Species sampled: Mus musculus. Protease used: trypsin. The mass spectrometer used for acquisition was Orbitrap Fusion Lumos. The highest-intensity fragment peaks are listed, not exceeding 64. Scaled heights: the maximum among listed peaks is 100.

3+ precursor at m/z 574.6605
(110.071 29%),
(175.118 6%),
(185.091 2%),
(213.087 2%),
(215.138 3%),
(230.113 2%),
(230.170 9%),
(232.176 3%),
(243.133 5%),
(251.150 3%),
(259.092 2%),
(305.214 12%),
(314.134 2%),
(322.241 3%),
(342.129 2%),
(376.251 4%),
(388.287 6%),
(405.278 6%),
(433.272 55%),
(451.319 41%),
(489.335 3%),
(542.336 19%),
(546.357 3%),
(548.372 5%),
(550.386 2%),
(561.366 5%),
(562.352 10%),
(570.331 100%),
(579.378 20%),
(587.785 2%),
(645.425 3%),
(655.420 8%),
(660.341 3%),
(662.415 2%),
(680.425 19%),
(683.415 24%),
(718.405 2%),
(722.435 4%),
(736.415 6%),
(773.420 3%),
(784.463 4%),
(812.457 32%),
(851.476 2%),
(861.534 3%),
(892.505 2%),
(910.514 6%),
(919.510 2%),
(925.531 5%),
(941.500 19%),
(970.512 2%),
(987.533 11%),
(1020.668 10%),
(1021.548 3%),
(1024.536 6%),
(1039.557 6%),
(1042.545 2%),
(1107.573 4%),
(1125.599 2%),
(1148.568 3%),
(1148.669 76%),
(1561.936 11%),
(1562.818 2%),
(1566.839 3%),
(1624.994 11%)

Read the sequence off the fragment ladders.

The uncharged mass of the precursor at m/z 574.6605 (3+) is 1720.960 Da.

y ions read from the C-terminal end; the starting point is water plus a proton (19.018):
y1 451.319: +432.301 = K(+304.21)
y2 579.378: +128.059 = Q
y3 680.425: +101.047 = T
y5 910.514: +230.089 = possibly E + T, or M + V
y6 1039.557: +129.043 = E
Step from the final y ion to the whole peptide (MH+): 682.41 = a gap of unknown composition

b ions, from the N-terminus, starting at a proton (1.007):
b1 433.272: +432.265 = Q with the terminal +304.21
b2 570.331: +137.059 = H
b3 683.415: +113.084 = L/I
b4 812.457: +129.042 = E
b5 941.500: +129.043 = E
b6 1042.545: +101.045 = T
Last b ion to whole peptide (MH+, less water): 661.41 = a gap of unknown composition

Matched to (tmtpro)-QHLEETTQK(tmtpro), 1720.960 Da calc. The mass differences alone cannot distinguish L from I.

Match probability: 99%
Assignments:
ion	m/z
y1	451.319
y2	579.378
y3	680.425
y5	910.514
y6	1039.557
b1	433.272
b2	570.331
b3	683.415
b4	812.457
b5	941.500
b6	1042.545
y2-H2O	561.366
y2-NH3	562.352
y3-H2O	662.415
y5-H2O	892.505
y6-H2O	1021.548
b6-H2O	1024.536
a1	405.278
a2	542.336
a3	655.420
a4	784.463
internal LE-CO	215.138
internal TQ	230.113
internal LE	243.133
internal HL	251.150
internal EE	259.092
immonium H	110.071
intact tag	305.214